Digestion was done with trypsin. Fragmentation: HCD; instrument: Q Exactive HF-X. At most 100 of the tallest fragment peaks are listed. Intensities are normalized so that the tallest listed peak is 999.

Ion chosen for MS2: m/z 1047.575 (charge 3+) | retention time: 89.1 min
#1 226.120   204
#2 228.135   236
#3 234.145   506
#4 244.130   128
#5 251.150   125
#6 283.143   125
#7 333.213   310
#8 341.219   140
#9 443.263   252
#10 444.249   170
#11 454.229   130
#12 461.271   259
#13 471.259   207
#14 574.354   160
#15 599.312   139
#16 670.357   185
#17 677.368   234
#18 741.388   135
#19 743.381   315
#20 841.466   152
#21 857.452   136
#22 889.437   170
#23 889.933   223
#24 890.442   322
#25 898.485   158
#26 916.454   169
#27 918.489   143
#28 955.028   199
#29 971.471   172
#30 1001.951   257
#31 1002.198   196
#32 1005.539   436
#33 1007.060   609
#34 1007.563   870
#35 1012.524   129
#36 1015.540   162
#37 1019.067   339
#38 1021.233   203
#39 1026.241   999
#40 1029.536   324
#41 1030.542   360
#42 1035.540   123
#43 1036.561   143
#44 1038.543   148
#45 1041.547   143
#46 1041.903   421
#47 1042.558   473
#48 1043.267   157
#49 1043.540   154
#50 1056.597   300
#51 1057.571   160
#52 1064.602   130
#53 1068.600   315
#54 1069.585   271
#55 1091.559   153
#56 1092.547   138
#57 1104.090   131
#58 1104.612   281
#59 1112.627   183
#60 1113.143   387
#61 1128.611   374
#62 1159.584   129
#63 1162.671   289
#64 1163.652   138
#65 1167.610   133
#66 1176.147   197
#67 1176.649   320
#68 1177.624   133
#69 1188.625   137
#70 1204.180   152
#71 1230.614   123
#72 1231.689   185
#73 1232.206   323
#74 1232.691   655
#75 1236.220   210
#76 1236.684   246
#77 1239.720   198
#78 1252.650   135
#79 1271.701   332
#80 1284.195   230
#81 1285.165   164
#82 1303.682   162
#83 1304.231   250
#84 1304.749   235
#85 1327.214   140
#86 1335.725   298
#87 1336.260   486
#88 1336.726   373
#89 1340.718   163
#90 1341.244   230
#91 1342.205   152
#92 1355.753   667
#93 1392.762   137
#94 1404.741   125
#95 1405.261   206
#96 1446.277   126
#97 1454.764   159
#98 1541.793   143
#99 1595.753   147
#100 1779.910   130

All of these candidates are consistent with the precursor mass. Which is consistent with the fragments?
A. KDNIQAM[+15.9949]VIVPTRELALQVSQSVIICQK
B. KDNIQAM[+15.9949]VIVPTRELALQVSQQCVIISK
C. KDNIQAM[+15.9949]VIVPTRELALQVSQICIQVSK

Pick C, KDNIQAM[+15.9949]VIVPTRELALQVSQICIQVSK. b and y ion matches: 21 for A, 22 for B and 29 for C.

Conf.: confident
Assigned peaks:
b2-H2O: 226.120
internal NI: 228.135
y2: 234.145
b2: 244.130
y3: 333.213
internal LQV: 341.219
y4-H2O: 443.263
y4-NH3: 444.249
b4-NH3: 454.229
y4: 461.271
b4: 471.259
y5: 574.354
b5: 599.312
b6: 670.357
y6: 677.368
b16 2+: 898.485
b8: 916.454
b17 2+: 955.028
y9: 1005.539
y18 2+: 1007.060
y18 2+ 13C: 1007.563
b9-NH3: 1012.524
b18 2+: 1019.067
p-CH4SO 3+: 1026.241
b9: 1029.536
b9 13C: 1030.542
p-NH3 3+: 1041.903
y19 2+: 1056.597
b19 2+: 1068.600
y10: 1104.612
y20 2+: 1113.143
b10: 1128.611
y21 2+: 1162.671
b21-NH3 2+: 1167.610
b21 2+: 1176.147
b21 2+ 13C: 1176.649
y11: 1232.691
y23 2+: 1271.701
b23 2+: 1284.195
y24-NH3 2+: 1327.214
y24 2+: 1335.725
b24 2+: 1340.718
b25 2+: 1404.741